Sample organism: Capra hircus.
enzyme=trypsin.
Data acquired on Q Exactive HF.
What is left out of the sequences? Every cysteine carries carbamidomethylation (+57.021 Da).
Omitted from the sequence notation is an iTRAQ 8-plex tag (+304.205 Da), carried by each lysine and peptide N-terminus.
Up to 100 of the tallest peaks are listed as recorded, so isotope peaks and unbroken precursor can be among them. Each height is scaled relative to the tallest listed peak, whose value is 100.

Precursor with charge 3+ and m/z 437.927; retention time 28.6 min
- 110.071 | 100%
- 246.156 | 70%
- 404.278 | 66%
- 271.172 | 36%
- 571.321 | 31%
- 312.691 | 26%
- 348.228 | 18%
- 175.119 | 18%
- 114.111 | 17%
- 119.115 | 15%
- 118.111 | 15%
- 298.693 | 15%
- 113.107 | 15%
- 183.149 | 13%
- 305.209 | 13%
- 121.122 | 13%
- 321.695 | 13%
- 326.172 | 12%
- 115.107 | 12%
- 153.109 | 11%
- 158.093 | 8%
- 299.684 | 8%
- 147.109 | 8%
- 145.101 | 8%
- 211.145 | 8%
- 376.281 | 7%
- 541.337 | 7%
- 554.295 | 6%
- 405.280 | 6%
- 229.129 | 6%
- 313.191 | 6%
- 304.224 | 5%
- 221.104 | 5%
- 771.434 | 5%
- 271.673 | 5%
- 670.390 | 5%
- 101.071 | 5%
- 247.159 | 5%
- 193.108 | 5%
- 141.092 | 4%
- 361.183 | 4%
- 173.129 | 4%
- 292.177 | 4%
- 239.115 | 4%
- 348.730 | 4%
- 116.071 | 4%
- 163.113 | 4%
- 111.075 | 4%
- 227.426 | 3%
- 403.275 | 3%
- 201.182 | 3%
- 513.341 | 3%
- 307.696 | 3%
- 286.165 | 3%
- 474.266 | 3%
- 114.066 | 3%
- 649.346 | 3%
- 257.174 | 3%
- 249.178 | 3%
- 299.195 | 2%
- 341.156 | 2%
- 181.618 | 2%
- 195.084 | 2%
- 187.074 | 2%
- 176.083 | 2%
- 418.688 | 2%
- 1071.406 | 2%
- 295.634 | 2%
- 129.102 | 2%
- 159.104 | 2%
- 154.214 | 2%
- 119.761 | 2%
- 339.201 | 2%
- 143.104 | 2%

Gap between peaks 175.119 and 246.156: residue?
It works out to 71.037, which fits alanine (A) (residue mass 71.037).

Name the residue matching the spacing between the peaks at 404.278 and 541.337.
Gap of 137.059 observed, consistent with residue mass 137.059 for histidine (H).

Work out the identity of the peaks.
175.119	y1 +R
246.156	y2 +A
361.183	y3 +D
474.266	y4 +L
571.321	y5 +P
286.165	y5 2+
670.390	y6 +V
771.434	y7 +T
404.278	b1 +V
541.337	b2 +H
271.172	b2 2+
321.695	b3 2+ +T
158.093	y1-NH3
229.129	y2-NH3
554.295	y5-NH3
312.691	b3-H2O 2+
376.281	a1
513.341	a2
183.149	int. PL-CO
211.145	int. PL
221.104	int. HT-H2O
239.115	int. HT
326.172	int. PLD
110.071	imm H
113.107	reporter
114.111	reporter
115.107	reporter
118.111	reporter
119.115	reporter
121.122	reporter
111.075	imm H M+1
247.159	y2 M+1
271.673	b2 2+ M+1
313.191	b3-H2O 2+ M+1
405.280	b1 M+1

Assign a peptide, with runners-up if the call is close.
VHTVPLDAR
Reliability: 99%

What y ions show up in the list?
y1, y2, y3, y4, y5, y6 and y7.

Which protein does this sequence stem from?
RISC-loading complex subunit TARBP2 (TARBP2, A0A8C2R994), residues 278 to 286.

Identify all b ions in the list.
b1, b2 and b3.